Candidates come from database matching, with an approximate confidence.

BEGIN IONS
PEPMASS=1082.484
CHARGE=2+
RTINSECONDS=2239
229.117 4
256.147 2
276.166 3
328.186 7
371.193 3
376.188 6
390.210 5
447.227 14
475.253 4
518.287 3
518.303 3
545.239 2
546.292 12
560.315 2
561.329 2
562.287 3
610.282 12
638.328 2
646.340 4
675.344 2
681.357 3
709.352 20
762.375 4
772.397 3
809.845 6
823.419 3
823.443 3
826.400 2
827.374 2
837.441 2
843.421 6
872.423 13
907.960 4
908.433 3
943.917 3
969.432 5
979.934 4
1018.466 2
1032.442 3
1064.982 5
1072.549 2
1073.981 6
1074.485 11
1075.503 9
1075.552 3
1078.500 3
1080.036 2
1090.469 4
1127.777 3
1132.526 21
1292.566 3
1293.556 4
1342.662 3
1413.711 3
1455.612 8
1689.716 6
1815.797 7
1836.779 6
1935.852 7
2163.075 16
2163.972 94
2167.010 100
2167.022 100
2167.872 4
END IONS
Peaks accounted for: 229.117 b2 | 276.166 y2 | 328.186 b3 | 376.188 internal EVF | 390.210 y3 | 447.227 internal EVFA | 475.253 b4 | 545.239 internal FAYY | 546.292 b5 | 560.315 y5 | 675.344 y6 | 681.357 a6 | 709.352 b6 | 762.375 y7 | 809.845 y14++ | 872.423 b7 | 1032.442 b8 | 1073.981 precursor-NH3++ | 1074.485 precursor-NH3++ 13C | 1075.503 y10 | 1132.526 y11 | 1292.566 y12 | 1455.612 y13 | 1689.716 y15 | 1836.779 y16 | 1935.852 y17 | 2163.972 precursor
Peptide: VEVFAYYC(+57.02)GPESSDGLNTR - confident
Mods: carbamidomethylation on C8 | Chemical formula: C94H138N24O33S | Monoisotopic mass: 2162.9579 Da | Explained intensity: 46% | Bond coverage: 13 of 18 | Species: Caulobacter vibrioides | Precursor neutral mass: 2162.953 Da | Order taken from the database: V1-E2, P10-S12, G15-L16, T18-R19

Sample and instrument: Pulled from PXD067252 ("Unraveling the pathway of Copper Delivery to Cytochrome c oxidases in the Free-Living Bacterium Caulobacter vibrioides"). The sample under study is from Caulobacter vibrioides NA1000. Proteins were proteolysed with trypsin. The experiment used timsTOF Pro as its mass spectrometer.